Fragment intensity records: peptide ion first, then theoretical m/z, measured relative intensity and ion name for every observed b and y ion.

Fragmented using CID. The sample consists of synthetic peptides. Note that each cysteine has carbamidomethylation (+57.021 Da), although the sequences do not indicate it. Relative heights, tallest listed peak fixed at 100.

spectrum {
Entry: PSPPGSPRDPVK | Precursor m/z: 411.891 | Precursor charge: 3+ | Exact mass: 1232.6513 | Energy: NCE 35
#mass/charge,Rel. Int. [%],label
147.113,3,y1
185.092,9,b2
343.234,32,y3
446.220,27,b9++
476.764,5,y9++
525.291,100,y10++
544.280,7,b11++
568.807,15,y11++
}

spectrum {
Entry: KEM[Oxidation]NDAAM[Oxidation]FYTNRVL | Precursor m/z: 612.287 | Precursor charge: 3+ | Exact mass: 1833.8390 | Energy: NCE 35
#mass/charge,Rel. Int. [%],label
231.170,2,y2
353.147,2,b6++
383.216,3,y6++
387.271,3,y3
388.666,2,b7++
456.751,8,y7++
462.184,12,b8++
501.314,10,y4
519.223,11,b4
530.268,19,y8++
535.718,61,b9++
565.787,5,y9++
601.305,7,y10++
602.362,38,y5
617.249,2,b10++
634.250,2,b5
658.819,3,y11++
667.773,7,b11++
705.287,4,b6
724.795,2,b12++
765.425,14,y6
776.324,9,b7
789.358,5,y13++
802.845,29,b13++
852.379,100,b14++
853.879,41,y14++
912.494,7,y7
923.360,8,b8
1070.428,3,b9
}

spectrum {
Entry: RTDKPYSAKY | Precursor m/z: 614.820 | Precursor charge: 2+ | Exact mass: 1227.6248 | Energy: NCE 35
#mass/charge,Rel. Int. [%],label
258.156,1,b2
310.176,4,y2
373.183,15,b3
381.213,1,y3
428.732,1,y7++
460.235,7,b8++
468.245,3,y4
501.278,8,b4
524.283,100,b9++
536.769,2,y9++
728.361,5,y6
761.394,4,b6
848.426,3,b7
856.456,11,y7
919.463,13,b8
971.483,2,y8
}

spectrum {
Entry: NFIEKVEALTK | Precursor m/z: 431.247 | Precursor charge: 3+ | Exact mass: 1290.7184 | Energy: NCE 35
#mass/charge,Rel. Int. [%],label
147.113,5,y1
216.644,2,y4++
248.160,30,y2
262.119,9,b2
281.166,4,y5++
316.674,15,b5++
330.700,6,y6++
361.245,27,y3
366.208,45,b6++
375.203,2,b3
394.747,2,y7++
459.269,6,y8++
466.248,13,b8++
515.811,95,y9++
522.790,9,b9++
561.324,100,y5
573.314,28,b10++
589.345,30,y10++
632.340,10,b5
660.393,14,y6
731.409,13,b6
860.451,1,b7
}

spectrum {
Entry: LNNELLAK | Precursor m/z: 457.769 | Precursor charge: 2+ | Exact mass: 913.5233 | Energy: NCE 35
#mass/charge,Rel. Int. [%],label
147.113,8,y1
228.134,28,b2
344.205,7,y6++
401.227,73,y7++
444.318,1,y4
573.361,12,y5
687.404,100,y6
768.425,15,b7
801.446,29,y7
}

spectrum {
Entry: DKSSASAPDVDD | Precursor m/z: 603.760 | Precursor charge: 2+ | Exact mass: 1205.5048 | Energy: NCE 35
#mass/charge,Rel. Int. [%],label
244.129,2,b2
249.072,13,y2
331.161,1,b3
348.140,2,y3
418.193,3,b4
463.167,2,y4
479.727,3,b10++
489.230,17,b5
537.241,38,b11++
546.246,6,y11++
560.220,100,y5
576.262,25,b6
631.257,23,y6
647.299,69,b7
718.289,14,y7
744.352,2,b8
789.326,4,y8
859.379,5,b9
958.448,28,b10
963.390,6,y10
1073.475,2,b11
}

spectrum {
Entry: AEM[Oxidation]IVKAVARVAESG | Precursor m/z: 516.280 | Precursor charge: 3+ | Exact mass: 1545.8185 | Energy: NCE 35
#mass/charge,Rel. Int. [%],label
163.071,6,y2
201.087,4,b2
292.114,8,y3
344.689,7,b6++
348.122,2,b3
363.151,1,y4
380.207,5,b7++
394.717,3,y8++
429.741,11,b8++
461.206,4,b4
462.219,10,y5
465.260,4,b9++
494.283,9,y10++
543.310,10,b10++
560.275,10,b5
592.845,11,b11++
600.359,7,y12++
618.321,3,y6
628.363,77,b12++
673.877,24,y13++
688.370,3,b6
689.358,15,y7
692.884,100,b13++
736.401,32,b14++
738.398,2,y14++
759.407,8,b7
788.426,3,y8
858.475,1,b8
859.463,5,y9
}

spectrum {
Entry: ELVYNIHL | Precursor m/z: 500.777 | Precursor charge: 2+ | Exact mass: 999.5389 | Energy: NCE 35
#mass/charge,Rel. Int. [%],label
243.134,12,b2
269.161,39,y2
330.179,3,y5++
342.202,7,b3
379.713,51,y6++
382.245,27,y3
435.229,20,b7++
436.255,29,y7++
496.288,3,y4
659.351,100,y5
758.420,27,y6
869.452,3,b7
}